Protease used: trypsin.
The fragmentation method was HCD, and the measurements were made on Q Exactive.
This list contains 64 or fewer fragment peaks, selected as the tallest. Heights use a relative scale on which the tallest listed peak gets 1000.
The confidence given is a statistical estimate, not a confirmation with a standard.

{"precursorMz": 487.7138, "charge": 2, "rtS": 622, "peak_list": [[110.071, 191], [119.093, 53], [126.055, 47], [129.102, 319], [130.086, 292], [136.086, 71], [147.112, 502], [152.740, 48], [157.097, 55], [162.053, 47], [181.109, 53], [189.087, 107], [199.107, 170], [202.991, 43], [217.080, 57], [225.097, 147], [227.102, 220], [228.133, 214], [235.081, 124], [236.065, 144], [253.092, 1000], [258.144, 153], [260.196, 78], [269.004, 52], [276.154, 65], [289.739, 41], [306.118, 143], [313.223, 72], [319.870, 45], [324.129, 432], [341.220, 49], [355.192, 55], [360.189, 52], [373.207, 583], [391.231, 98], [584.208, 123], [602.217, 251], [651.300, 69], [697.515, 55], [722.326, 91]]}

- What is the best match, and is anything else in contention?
  DHAYDPEK
How sure: 99%
Close rivals: n/a

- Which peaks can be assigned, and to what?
  147.112 is y1 +K, 276.154 is y2 +E, 373.207 is y3 +P, 651.300 is y5 +YD, 722.326 is y6 +A, 253.092 is b2 +DH, 324.129 is b3 +A, 602.217 is b5 +YD, 129.102 is y1-H2O, 130.086 is y1-NH3, 258.144 is y2-H2O, 355.192 is y3-H2O, 235.081 is b2-H2O, 306.118 is b3-H2O, 584.208 is b5-H2O, 225.097 is a2, 199.107 is internal PE-CO, 227.102 is internal PE, 110.071 is immonium H

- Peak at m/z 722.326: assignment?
  What appears at m/z 722.326 is y6, namely the last 6 residues (AYDPEK), charge 1+.